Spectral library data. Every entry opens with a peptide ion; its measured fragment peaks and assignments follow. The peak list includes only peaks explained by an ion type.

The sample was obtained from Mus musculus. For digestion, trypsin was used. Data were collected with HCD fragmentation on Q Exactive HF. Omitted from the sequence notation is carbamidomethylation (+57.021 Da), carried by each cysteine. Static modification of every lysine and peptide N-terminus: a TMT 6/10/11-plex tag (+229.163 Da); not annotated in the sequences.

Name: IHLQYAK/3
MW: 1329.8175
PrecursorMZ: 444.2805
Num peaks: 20
136.076 25 Y immonium
223.155 4 internal HL-CO
230.170 74 whole tag
240.660 9 b2++
242.150 2 internal LQ
251.150 4 internal HL
315.259 36 a1
343.254 77 b1
359.249 2 y1-NH3
361.232 2 b4++
376.275 39 y1
447.312 48 y2
452.318 26 a2
480.313 100 b2
565.402 5 a3
593.398 16 b3
610.376 33 y3
721.407 10 y4-NH3
721.457 2 b4
738.435 2 y4
Reliability: 0.99

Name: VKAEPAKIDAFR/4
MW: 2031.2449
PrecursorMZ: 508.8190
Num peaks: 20
120.081 22 F immonium
158.092 14 y1-NH3
175.119 46 y1
230.170 100 whole tag
301.243 10 a1
305.161 7 y2-NH3
322.187 4 y2
329.238 10 b1
393.224 51 y3
443.791 16 b4++
471.313 2 b7+++
526.354 2 internal PAK
547.350 7 b9+++
547.684 8 b9+++ isotope
573.845 9 y8++
621.335 6 y5
657.413 4 internal AKID
754.466 10 internal PAKID
886.575 5 b4
1146.682 4 y8
Reliability: 0.99

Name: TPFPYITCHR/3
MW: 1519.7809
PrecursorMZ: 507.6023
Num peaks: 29
120.081 11 F immonium
133.043 3 C(cam) immonium
136.076 14 Y immonium
158.092 10 y1-NH3
175.119 47 y1
230.170 30 whole tag
233.128 21 internal PY-CO
245.128 3 internal PF
261.124 8 internal PY
270.102 2 internal CH-CO
278.125 3 y4-H2O++
295.151 13 y2-NH3
298.096 11 internal CH
303.223 16 a1
312.178 8 y2
331.217 94 b1
399.144 3 internal TCH
455.182 6 y3-NH3
472.208 11 y3
547.344 42 a3
556.229 3 y4-NH3
573.256 36 y4
575.339 100 b3
669.314 2 y5-NH3
686.340 27 y5
807.461 6 a5
835.456 5 b5
849.404 12 y6
946.456 10 y7
Reliability: 0.99

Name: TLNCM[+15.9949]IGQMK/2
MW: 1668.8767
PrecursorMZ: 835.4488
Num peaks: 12
230.170 100 whole tag
303.223 7 a1
331.217 16 b1
376.275 46 y1
416.307 5 a2
444.301 6 b2
507.316 19 y2
530.351 7 a3
558.344 8 b3
692.396 16 y4
718.376 9 b4
801.409 5 b5-CH4SO
Reliability: 0.99

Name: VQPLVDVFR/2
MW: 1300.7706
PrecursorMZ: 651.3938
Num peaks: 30
120.081 21 F immonium
158.092 16 y1-NH3
175.119 49 y1
183.149 9 internal PL-CO
187.108 2 internal VD-CO
211.144 13 internal PL
215.103 2 internal VD
219.149 8 internal VF-CO
230.170 100 whole tag
247.144 3 internal VF
301.243 33 a1
305.161 18 y2-NH3
310.212 6 internal PLV
322.187 8 y2
328.187 5 internal LVD
329.238 42 b1
404.230 3 y3-NH3
421.256 50 y3
425.239 22 internal PLVD
429.303 8 a2
457.297 55 b2
519.257 3 y4-NH3
524.307 5 internal PLVDV
639.439 2 a4
667.435 12 b4
748.434 3 y6
845.489 16 y7
881.531 26 b6
956.517 6 y8-NH3
973.541 7 y8
Reliability: 0.99

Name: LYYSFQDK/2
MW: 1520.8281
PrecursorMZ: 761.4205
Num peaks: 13
120.081 9 F immonium
136.076 4 Y immonium
230.170 100 whole tag
315.258 20 a1
343.254 26 b1
376.274 16 y1
478.323 4 a2
491.303 5 y2
506.318 15 b2
669.381 5 b3
756.413 4 b4
853.465 3 y5
1146.572 3 b7
Reliability: 0.98